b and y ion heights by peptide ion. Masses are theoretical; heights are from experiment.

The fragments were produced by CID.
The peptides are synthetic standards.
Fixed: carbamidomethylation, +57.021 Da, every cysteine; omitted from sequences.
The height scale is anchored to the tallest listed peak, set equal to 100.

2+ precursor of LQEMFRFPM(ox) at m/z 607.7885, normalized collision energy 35
[
242.15(34) b2
263.11(26) y2
371.19(20) b3
410.17(23) y3
476.74(1) b7^2+
487.22(2) y7^2+
502.23(13) b4
525.27(11) b8^2+
551.25(8) y8^2+
566.28(30) y4
649.30(8) b5
713.34(45) y5
805.40(24) b6
844.38(36) y6
952.47(42) b7
973.43(100) y7
1049.52(1) b8
]

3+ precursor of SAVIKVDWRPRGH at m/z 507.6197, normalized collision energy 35
[
159.08(2) b2
185.10(1) y3^2+
213.10(4) y2
258.14(7) b3
371.23(3) b4
404.72(100) y6^2+
462.23(6) y7^2+
511.77(3) y8^2+
575.82(24) y9^2+
576.83(20) b10^2+
598.39(2) b6
632.36(28) y10^2+
681.89(7) y11^2+
713.42(27) b7
808.43(2) y6
]

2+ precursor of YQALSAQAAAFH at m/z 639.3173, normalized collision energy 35
[
292.13(42) b2
303.15(5) y2
363.17(34) b3
374.18(21) y3
445.22(12) y4
458.24(1) y9^2+
476.25(17) b4
516.26(14) y5
557.79(4) y11^2+
563.28(8) b5
715.35(24) y7
762.38(7) b7
802.38(72) y8
833.42(6) b8
904.45(21) b9
915.47(36) y9
975.49(4) b10
986.51(100) y10
1122.56(4) b11
]

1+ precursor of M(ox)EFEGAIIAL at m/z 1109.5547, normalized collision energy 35
[
424.15(5) b3
500.34(4) y5
553.20(4) b4
557.37(1) y6
610.22(2) b5
681.25(15) b6
686.41(2) y7
794.34(54) b7
833.48(3) y8
907.42(100) b8
978.46(94) b9
]

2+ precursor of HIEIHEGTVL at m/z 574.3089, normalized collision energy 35
[
231.17(2) y2
251.15(16) b2
315.67(1) b5^2+
380.19(9) b3
389.24(2) y4
408.70(8) b7^2+
459.23(61) b8^2+
493.28(5) b4
508.76(100) b9^2+
518.28(7) y5
630.34(16) b5
655.34(5) y6
759.38(8) b6
768.43(6) y7
816.40(4) b7
897.47(36) y8
917.45(7) b8
1010.55(9) y9
1016.52(2) b9
]

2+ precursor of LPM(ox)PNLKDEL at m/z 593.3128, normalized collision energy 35
[
211.14(2) b2
261.14(1) y2
358.18(7) b3
376.17(2) y3
414.73(2) y7^2+
463.24(7) b8^2+
488.24(22) y8^2+
504.27(7) y4
527.77(28) b9^2+
536.77(100) y9^2+
569.28(5) b5
617.35(4) y5
682.36(11) b6
731.39(2) y6
810.45(12) b7
828.45(60) y7
925.48(6) b8
975.48(11) y8
1054.52(2) b9
1072.53(1) y9
]

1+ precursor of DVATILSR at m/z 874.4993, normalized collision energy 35
[
286.14(1) b3
375.24(2) y3
387.19(3) b4
488.32(3) y4
500.27(3) b5
589.37(2) y5
613.36(2) b6
660.40(4) y6
759.47(100) y7
]

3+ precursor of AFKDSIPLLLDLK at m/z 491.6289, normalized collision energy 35
[
260.20(8) y2
301.20(1) y5^2+
331.68(7) b6^2+
375.22(1) y3
380.21(6) b7^2+
406.27(100) y7^2+
436.75(6) b8^2+
549.27(1) b5
601.39(8) y5
607.34(3) b11^2+
627.89(2) y11^2+
662.35(37) b6
663.89(2) b12^2+
714.48(3) y6
811.53(13) y7
872.49(1) b8
]

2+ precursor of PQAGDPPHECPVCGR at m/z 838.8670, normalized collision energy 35
[
297.16(1) b3
354.18(2) b4
469.20(40) b5
507.72(8) y8^2+
556.24(2) y9^2+
588.29(5) y5
604.77(50) y10^2+
726.31(4) y13^2+
748.32(9) y6
800.37(2) b8
877.37(4) y7
929.41(6) b9
1014.42(2) y8
1089.44(3) b10
1111.48(3) y9
1208.53(100) y10
1451.62(1) y13
]

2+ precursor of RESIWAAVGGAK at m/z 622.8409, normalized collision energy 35
[
218.15(7) y2
275.17(16) y3
286.15(5) b2
332.19(68) y4
372.20(6) b6^2+
373.18(7) b3
380.21(2) y8^2+
407.71(14) b7^2+
431.26(44) y5
436.75(2) y9^2+
457.25(8) b8^2+
480.27(4) y10^2+
485.76(10) b9^2+
486.27(25) b4
502.30(31) y6
514.27(16) b10^2+
544.79(9) y11^2+
549.79(4) b11^2+
573.34(43) y7
672.35(28) b5
743.38(50) b6
759.41(25) y8
814.42(100) b7
872.50(8) y9
913.49(95) b8
959.53(15) y10
970.51(39) b9
1027.53(41) b10
1088.57(12) y11
1098.57(84) b11
]

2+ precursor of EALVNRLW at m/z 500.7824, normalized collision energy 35
[
201.09(8) b2
205.10(33) y1
314.17(9) b3
318.18(15) y2
342.20(1) b6^2+
344.20(7) y5^2+
398.74(5) b7^2+
400.74(20) y6^2+
413.24(11) b4
436.26(2) y7^2+
474.28(23) y3
588.33(100) y4
683.38(6) b6
687.39(33) y5
796.47(19) b7
800.48(11) y6
]

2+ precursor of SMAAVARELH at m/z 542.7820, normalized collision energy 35
[
156.08(14) y1
219.08(12) b2
269.16(15) y2
290.12(17) b3
313.17(2) y5^2+
344.18(3) b7^2+
361.15(15) b4
362.71(5) y6^2+
398.20(16) y3
408.71(3) b8^2+
433.75(49) y8^2+
460.22(7) b5
465.25(4) b9^2+
499.27(11) y9^2+
531.26(4) b6
554.30(12) y4
625.34(61) y5
687.36(8) b7
724.41(39) y6
795.45(20) y7
816.40(40) b8
866.48(33) y8
929.49(100) b9
]

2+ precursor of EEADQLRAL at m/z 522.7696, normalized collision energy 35
[
203.14(31) y2
259.09(7) b2
300.70(2) y5^2+
330.13(3) b3
358.21(5) y6^2+
359.24(100) y3
393.73(15) y7^2+
421.70(5) b7^2+
445.16(4) b4
457.22(13) b8^2+
458.25(6) y8^2+
472.32(66) y4
573.22(4) b5
600.38(28) y5
686.30(6) b6
715.41(21) y6
786.45(24) y7
842.40(11) b7
913.44(2) b8
915.49(1) y8
]